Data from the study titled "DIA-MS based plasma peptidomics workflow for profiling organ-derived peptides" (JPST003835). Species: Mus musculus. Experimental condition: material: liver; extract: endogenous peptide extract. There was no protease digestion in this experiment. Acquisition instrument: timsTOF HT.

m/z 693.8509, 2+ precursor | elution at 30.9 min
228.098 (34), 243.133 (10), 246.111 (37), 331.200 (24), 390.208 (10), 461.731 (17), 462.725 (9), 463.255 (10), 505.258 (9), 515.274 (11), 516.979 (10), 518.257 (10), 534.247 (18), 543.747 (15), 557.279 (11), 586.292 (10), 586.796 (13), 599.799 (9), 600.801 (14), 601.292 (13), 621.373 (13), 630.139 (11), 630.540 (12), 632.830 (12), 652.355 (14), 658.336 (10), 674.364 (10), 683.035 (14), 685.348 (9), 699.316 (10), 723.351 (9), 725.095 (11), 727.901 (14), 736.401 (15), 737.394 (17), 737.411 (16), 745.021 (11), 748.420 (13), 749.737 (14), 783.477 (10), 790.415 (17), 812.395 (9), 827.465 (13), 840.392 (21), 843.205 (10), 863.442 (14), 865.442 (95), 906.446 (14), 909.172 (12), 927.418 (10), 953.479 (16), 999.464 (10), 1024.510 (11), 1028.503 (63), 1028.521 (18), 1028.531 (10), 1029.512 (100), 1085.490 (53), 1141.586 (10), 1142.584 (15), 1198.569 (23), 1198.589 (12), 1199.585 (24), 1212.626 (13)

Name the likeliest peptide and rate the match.
1. SSALYEDRYLLG | 99%

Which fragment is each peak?
b3-H2O = 228.098, b3 = 246.111, b9-H2O^2+ = 534.247, b10^2+ = 599.799, y5 = 621.373, p-NH3^2+ = 685.348, y6 = 736.401, y7 = 865.442, y8 = 1028.503, b9 = 1085.490, y9 = 1141.586, b10 = 1198.569, y10 = 1212.626

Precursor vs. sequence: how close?
Taking 693.8486 as the calculated m/z, the error equals +3.3 ppm.

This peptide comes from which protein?
Argininosuccinate synthase (Ass1, P16460), residues 79 to 90.

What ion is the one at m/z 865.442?
What appears at m/z 865.442 is y7, namely the last 7 residues (EDRYLLG), charge 1+.